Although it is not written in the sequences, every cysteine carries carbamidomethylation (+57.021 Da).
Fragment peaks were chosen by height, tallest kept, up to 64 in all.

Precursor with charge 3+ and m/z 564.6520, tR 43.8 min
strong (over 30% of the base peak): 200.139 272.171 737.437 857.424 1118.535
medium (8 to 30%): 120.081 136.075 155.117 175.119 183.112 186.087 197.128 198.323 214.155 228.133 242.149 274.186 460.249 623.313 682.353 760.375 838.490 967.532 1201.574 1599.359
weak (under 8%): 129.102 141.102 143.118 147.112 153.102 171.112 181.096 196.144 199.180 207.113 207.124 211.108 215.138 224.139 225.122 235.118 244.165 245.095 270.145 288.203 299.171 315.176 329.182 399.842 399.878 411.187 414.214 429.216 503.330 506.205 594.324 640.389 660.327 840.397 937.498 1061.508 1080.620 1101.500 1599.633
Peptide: QLLQEIETPHSLKR
P(correct): 0.99
Chemical formula: C74H126N22O23
Matched intensity: 24%
Observed mass: 1690.934 Da
Peak assignments: 175.119: y_1 | 503.330: y_4 | 640.389: y_5 | 737.437: y_6 | 838.490: y_7 | 967.532: y_8 | 1080.620: y_9 | 242.149: b_2 | 200.139: y_3-NH3^2 | 224.139: b_2-H2O | 225.122: b_2-NH3 | 594.324: b_5-H2O | 937.498: b_8-H2O | 214.155: a_2

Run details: Species sampled: Schistosoma mansoni. Proteolytic enzyme: trypsin. Acquisition instrument: Q Exactive HF.